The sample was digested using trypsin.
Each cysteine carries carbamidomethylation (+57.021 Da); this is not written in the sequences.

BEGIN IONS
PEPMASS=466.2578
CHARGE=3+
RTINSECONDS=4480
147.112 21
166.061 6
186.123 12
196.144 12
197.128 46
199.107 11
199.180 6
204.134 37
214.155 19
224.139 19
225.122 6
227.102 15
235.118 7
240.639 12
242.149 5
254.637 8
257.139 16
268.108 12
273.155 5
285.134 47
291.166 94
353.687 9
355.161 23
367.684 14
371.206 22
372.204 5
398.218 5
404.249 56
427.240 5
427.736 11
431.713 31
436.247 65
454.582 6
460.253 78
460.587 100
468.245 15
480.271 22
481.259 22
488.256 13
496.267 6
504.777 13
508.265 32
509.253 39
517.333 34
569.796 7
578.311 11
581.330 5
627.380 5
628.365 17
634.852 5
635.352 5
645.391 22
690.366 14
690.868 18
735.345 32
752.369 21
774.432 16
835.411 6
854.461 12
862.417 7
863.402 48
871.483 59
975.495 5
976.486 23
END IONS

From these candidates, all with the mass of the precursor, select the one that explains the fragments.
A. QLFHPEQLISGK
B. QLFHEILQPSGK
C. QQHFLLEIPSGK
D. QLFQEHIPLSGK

Answer: A
b and y ions that find a matching peak: 14 for A, 9 for B, 4 for C and 8 for D.

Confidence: 99%
Peak assignments: y1 +K = 147.112 | y2 +G = 204.134 | y3 +S = 291.166 | y4 +I = 404.249 | y5 +L = 517.333 | y6 +Q = 645.391 | y7 +E = 774.432 | y8 +P = 871.483 | y8 2+ = 436.247 | y9 2+ +H = 504.777 | y10 2+ +F = 578.311 | y11 2+ +L = 634.852 | b2 +QL = 242.149 | b6 = 752.369 | y2-H2O = 186.123 | y3-H2O = 273.155 | y6-H2O = 627.380 | y6-NH3 = 628.365 | y8-NH3 = 854.461 | y8-H2O 2+ = 427.240 | y8-NH3 2+ = 427.736 | y9-NH3 2+ = 496.267 | y10-NH3 2+ = 569.796 | b2-H2O = 224.139 | b2-NH3 = 225.122 | b3-H2O = 371.206 | b4-H2O = 508.265 | b4-NH3 = 509.253 | b4-H2O 2+ = 254.637 | b6-NH3 = 735.345 | b6-H2O 2+ = 367.684 | b7-H2O = 862.417 | b7-NH3 = 863.402 | b7-H2O 2+ = 431.713 | b8-H2O = 975.495 | b8-NH3 = 976.486 | b8-H2O 2+ = 488.256 | a2 = 214.155 | precursor-H2O 3+ = 460.253 | internal PE-CO = 199.107 | internal PE = 227.102 | internal HP = 235.118 | internal FH-CO = 257.139 | internal FH = 285.134 | internal PEQ = 355.161 | internal LFH = 398.218 | internal PEQL = 468.245 | internal PEQLI = 581.330 | precursor-H2O 3+ 13C = 460.587 | y11 2+ 13C = 635.352